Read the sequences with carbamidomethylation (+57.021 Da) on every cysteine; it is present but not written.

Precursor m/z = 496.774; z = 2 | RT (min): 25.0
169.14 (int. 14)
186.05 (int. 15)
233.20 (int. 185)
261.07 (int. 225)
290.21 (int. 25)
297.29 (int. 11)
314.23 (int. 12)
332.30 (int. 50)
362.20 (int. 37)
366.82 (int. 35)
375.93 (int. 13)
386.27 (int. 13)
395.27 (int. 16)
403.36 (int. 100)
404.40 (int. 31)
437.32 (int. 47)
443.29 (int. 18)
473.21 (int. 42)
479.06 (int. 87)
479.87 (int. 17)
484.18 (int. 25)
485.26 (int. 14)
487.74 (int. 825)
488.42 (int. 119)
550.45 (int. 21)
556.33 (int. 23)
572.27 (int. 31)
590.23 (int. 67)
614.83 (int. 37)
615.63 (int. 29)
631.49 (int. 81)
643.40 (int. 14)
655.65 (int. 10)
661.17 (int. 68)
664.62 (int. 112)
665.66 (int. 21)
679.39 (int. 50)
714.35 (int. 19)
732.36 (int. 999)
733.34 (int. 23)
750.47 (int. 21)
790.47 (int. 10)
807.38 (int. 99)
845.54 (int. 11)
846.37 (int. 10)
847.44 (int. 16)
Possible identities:
1) FITEVAANK - near certain
PTMs: none
Molecular formula: C45H73N11O14
Calculated mass: 991.5338 Da
Explained intensity: 75%
Bond coverage: 4 of 8
Precursor neutral mass: 991.533 Da
Order not shown by the fragments: F1-I2, E4-V5, A7-K9
Peak labels:
y3 332.30
y4 403.36
y6 631.49
y7 732.36
y7(2+) 366.82
b3 362.20
b5 590.23
b6 661.17
y5-H2O 484.18
b4-H2O 473.21
b5-H2O 572.27
a2 233.20
y2 or b2 261.07
precursor-H2O(2+) 487.74
y4 isotope 404.40
y7 isotope 733.34

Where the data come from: The sample was obtained from Verticillium longisporum. Conditions of this sample: strain: Vl43; material: culture supernatant (exoproteome); medium: simulated xylem medium; time: 4 days in test medium after 4 days pre-culture. Proteolysis was carried out with trypsin. MS2 spectra: CID, acquired on LTQ Orbitrap Velos. Fragments were measured at unit resolution, so match them within 0.5 m/z.